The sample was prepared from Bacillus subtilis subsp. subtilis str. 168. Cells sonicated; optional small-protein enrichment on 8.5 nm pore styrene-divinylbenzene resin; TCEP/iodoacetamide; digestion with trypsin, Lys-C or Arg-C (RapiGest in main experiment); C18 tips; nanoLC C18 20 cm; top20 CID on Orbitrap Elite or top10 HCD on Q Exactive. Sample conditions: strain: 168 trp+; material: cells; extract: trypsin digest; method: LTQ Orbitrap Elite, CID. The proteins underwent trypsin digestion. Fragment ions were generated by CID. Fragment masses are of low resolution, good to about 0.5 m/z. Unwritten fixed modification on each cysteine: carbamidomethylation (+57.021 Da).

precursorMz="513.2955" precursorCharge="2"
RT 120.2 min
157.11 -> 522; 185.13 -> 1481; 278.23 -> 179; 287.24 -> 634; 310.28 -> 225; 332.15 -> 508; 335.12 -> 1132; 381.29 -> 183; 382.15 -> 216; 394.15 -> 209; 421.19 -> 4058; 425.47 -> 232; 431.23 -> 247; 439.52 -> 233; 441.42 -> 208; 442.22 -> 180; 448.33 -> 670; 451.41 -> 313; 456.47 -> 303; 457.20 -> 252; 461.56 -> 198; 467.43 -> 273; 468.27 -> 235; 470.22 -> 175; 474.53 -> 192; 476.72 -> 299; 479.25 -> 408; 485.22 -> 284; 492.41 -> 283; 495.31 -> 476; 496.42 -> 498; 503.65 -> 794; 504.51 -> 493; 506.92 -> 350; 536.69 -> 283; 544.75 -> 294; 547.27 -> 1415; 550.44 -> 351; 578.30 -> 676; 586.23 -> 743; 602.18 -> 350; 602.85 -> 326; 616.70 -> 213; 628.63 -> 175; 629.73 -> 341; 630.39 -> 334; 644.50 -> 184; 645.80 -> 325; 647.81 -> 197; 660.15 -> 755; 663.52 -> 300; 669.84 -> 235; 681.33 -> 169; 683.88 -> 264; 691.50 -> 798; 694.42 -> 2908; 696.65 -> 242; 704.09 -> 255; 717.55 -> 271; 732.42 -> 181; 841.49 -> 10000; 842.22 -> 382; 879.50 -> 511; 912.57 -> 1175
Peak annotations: 157.11 a2; 185.13 b2; 278.23 y2; 332.15 b3; 335.12 y3; 421.19 y7 2+; 431.23 y4-NH3; 448.33 y4; 479.25 b4; 547.27 y5; 578.30 b5; 691.50 b6; 694.42 y6; 841.49 y7; 879.50 b8; 912.57 y8
Peptide matches: {"LAFFVLGMK": "confident, 99%"}
Mods: none
Theoretical neutral mass: 1024.5780 Da
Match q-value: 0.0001
Protein's organism: Bacillus subtilis